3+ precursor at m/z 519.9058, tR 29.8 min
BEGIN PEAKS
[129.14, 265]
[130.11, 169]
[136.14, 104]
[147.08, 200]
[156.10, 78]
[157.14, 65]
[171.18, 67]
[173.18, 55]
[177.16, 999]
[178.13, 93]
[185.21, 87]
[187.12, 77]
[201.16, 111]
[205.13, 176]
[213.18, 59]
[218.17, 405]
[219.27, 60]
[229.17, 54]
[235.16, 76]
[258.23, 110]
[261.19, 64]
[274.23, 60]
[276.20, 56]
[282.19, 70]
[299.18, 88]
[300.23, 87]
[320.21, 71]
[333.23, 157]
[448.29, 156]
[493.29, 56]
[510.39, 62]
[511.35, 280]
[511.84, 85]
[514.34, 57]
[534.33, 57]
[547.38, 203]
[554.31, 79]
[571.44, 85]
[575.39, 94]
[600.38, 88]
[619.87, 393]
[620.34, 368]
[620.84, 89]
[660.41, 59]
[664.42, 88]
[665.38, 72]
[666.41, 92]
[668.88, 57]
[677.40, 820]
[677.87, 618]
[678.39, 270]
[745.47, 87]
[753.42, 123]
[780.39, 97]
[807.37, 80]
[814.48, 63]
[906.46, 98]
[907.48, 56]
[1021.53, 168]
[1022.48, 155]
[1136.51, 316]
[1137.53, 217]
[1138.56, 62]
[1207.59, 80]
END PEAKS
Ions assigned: 129.14 y1-18 | 147.08 y1 | 177.16 a2 | 187.12 b2-18 | 201.16 y2-17 | 205.13 b2 | 218.17 y2 | 274.23 y5^2+ | 320.21 b3 | 333.23 y3 | 448.29 y4 | 547.38 y5 | 619.87 y10^2+ | 660.41 y6 | 677.40 y11^2+ | 1207.59 b10-18
Proposed peptide: GFDFRDC(cam)LVDDAK
Match confidence: 99%
Mods: carbamidomethylation on C7 | Formula: C67H100N18O23S | Calculated monoisotopic mass: 1556.6929 Da | Backbone bonds with an ion: 8 of 12 | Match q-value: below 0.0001 | Observed mass: 1556.696 Da | Order not fixed by the main ion series: G1-F2, F4-C7

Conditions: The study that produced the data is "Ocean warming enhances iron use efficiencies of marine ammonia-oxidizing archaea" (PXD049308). organism=Nitrosopumilus maritimus SCM1. Digestion enzyme: trypsin. The mass spectrometer was Orbitrap Fusion. The fragment scans are low resolution (about ±0.5 m/z).